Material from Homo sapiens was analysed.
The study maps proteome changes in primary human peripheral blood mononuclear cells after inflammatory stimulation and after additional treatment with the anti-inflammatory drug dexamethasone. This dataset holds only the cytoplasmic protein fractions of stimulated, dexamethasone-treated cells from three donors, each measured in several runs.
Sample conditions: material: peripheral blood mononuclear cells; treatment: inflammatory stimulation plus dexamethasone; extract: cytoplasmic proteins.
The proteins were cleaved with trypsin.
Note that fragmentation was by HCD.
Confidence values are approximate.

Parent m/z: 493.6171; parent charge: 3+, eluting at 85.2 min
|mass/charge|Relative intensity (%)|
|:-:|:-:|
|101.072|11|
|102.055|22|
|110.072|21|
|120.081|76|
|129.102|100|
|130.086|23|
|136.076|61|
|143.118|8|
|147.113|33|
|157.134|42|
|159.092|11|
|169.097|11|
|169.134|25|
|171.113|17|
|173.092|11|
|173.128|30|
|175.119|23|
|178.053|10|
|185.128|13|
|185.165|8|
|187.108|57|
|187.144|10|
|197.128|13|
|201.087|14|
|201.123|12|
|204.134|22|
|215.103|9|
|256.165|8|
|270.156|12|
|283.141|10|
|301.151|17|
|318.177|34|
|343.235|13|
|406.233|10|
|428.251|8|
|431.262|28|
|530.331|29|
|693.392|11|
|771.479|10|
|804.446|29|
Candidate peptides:
1. TPVKVNFYVINGK (confident, 99%)
PTMs: none | Monoisotopic mass: 1477.8293 Da | Precursor error: +0.1 ppm | Bonds covered: 6 of 12 | Protein: Nuclear factor of activated T-cells, cytoplasmic 2 (NFATC2, Q13469) | Protein positions: 652-664 | Protein's organism: Homo sapiens | Neutral mass: 1477.829 Da | Residues whose order the peaks leave open: T1-F7
What each peak is: [(147.113, "y1"), (204.134, "y2"), (318.177, "y3"), (431.262, "y4"), (530.331, "y5"), (693.392, "y6"), (129.102, "y1-H2O"), (130.086, "y1-NH3"), (187.108, "y2-NH3"), (301.151, "y3-NH3"), (171.113, "a2"), (169.134, "PV-CO internal"), (197.128, "PV internal"), (120.081, "imm(F)"), (136.076, "imm(Y)")]